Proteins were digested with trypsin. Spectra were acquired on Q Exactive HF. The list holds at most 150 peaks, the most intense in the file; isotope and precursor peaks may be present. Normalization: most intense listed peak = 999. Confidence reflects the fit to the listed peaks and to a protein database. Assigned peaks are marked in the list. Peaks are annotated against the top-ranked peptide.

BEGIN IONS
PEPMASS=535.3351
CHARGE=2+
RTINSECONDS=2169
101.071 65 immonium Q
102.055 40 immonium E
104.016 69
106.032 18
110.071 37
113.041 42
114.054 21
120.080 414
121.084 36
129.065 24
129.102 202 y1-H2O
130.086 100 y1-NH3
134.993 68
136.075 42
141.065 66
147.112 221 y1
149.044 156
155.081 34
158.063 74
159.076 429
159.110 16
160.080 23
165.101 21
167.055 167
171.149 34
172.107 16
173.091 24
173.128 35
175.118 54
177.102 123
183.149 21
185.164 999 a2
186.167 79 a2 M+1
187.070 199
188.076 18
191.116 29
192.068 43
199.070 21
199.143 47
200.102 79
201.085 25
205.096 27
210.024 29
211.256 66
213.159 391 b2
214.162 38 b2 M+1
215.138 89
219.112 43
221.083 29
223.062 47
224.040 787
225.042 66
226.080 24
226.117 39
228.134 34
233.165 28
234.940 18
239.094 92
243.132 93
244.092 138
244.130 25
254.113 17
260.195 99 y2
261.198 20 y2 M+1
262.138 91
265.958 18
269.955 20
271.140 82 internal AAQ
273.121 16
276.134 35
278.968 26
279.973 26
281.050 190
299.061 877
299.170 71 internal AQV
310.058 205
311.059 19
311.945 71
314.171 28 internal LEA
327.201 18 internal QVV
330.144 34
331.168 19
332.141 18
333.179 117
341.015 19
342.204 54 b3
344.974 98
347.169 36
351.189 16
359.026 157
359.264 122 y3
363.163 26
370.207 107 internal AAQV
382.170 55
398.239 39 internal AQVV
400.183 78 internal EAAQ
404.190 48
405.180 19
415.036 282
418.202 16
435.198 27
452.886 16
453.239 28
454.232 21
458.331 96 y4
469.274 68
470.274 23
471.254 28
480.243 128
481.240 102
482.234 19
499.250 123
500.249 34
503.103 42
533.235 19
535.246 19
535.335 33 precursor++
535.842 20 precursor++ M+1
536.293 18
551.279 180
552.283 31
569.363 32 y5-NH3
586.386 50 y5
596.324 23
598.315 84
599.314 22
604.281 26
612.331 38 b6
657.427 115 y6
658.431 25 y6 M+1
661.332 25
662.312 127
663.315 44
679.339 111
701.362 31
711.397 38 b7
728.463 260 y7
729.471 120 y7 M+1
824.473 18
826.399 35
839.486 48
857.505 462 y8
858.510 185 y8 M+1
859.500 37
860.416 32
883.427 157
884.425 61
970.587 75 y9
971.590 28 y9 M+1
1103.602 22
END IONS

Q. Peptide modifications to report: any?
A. None to report.

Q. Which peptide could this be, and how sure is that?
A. VLEAAQVVLK (99%)
Probable second peptide in the scan: DAGFQAFADK, 2+, precursor 535.25. Ions: 187.070 = b2, 244.092 = b3, 262.138 = y2, 480.243 = y4, 551.279 = y5, 679.339 = y6, 883.427 = y8